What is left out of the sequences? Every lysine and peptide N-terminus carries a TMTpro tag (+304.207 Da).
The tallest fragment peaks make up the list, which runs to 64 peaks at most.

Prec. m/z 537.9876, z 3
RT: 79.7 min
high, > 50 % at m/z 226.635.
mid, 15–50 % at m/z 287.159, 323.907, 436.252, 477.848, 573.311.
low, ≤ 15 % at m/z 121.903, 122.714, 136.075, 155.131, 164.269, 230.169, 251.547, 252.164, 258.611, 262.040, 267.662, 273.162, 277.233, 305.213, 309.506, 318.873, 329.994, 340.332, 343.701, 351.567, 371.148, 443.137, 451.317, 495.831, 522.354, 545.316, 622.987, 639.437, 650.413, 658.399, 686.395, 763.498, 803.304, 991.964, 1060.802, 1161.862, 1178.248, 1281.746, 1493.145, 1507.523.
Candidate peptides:
1. MHLYLGAAK - 99%
Elemental formula: C62[13C]14H124N14[15N]4O17S
Bond coverage: 7 of 8
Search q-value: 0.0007
Neutral mass: 1610.941 Da
Stretches of unproven order: G6-A7
Annotated peaks: Imm-Y = 136.075 | b2^2 = 287.159 | cleaved tag = 305.213 | b3^2 = 343.701 | b1 = 436.252 | y1 = 451.317 | y2 = 522.354 | a2 = 545.316 | b2 = 573.311 | y4 = 650.413 | a3 = 658.399 | b3 = 686.395 | y5 = 763.498

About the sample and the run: Sample: Mus musculus. Sample conditions: material: tibialis anterior muscle; fraction: 42. Protease: trypsin. Data were collected with HCD fragmentation on Orbitrap Exploris 480.